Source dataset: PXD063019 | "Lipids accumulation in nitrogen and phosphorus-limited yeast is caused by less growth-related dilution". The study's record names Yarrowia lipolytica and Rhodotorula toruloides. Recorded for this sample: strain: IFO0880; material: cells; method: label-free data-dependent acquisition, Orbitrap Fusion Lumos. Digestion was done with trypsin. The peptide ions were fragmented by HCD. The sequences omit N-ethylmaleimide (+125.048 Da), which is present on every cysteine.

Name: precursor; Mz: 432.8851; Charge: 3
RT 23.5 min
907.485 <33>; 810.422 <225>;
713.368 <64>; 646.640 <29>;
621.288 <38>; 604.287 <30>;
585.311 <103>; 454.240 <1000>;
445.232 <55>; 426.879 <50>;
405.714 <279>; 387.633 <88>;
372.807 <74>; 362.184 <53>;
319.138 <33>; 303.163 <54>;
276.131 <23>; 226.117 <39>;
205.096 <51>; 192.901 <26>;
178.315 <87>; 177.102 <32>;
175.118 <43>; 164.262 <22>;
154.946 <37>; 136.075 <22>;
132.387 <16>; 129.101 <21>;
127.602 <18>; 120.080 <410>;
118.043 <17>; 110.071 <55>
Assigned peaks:
175.118: y1
585.311: y5
713.368: y6
810.422: y7
405.714: y7^2
907.485: y8
454.240: y8^2
319.138: b4
445.232: y8-H2O^2
426.879: p-H2O^3
177.102: internal-GF-CO
205.096: internal-GF
226.117: internal-PQ
276.131: internal-FGA
110.071: H immonium
120.080: F immonium
Putative peptide: GGFGAPPQTAHTR [99%]
Formula: C56H85N19O17
Calculated monoisotopic mass: 1295.6371 Da
Precursor mass error: -2.8 ppm
Explained intensity: 80%
Bond coverage: 6 of 12
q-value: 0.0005
Observed mass: 1295.633 Da